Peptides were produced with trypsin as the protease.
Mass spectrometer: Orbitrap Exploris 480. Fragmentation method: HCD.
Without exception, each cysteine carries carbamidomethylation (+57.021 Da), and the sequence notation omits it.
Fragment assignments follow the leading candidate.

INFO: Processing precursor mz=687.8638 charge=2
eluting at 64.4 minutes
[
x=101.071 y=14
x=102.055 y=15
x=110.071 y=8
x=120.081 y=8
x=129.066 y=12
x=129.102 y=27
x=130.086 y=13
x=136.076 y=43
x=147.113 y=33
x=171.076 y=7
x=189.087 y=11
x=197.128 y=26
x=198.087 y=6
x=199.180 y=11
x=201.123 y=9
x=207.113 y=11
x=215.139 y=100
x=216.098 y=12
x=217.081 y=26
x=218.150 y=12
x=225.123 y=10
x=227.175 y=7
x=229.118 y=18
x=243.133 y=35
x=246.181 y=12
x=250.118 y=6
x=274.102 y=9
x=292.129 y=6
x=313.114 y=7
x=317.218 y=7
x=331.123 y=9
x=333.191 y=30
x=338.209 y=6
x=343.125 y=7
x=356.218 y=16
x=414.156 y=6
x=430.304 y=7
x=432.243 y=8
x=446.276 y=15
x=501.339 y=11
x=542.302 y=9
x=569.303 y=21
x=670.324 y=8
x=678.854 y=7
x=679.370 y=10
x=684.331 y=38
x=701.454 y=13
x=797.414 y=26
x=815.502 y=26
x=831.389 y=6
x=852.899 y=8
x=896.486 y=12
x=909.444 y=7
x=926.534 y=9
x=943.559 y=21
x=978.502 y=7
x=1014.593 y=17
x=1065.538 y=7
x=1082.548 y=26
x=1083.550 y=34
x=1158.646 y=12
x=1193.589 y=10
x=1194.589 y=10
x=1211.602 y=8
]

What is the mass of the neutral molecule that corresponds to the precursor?
1373.713 Da; that is (m/z − 1.00728) times 2.

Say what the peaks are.
147.11 [y1], 129.10 [y1-18], 815.50 [y8], 217.08 [b2], 943.56 [y9], 1014.59 [y10], 101.07 [imm(Q)], 130.09 [y1-17], 701.45 [y7], 216.10 [GSA internal], 246.18 [y2], 1158.65 [y12], 189.09 [a2], 501.34 [y5], 926.53 [y9-17], 331.12 [DGSA internal], 274.10 [b3], 430.30 [y4], 343.13 [b4-18], 678.85 [parent-18^2+], 198.09 [GSA-18 internal]

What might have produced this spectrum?
TDGSAQNSIAALVK [0.99]

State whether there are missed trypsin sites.
The peptide contains none.

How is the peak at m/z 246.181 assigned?
At m/z 246.181: y2, corresponding to the last 2 residues (VK), charge 1+.

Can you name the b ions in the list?
b2 and b3.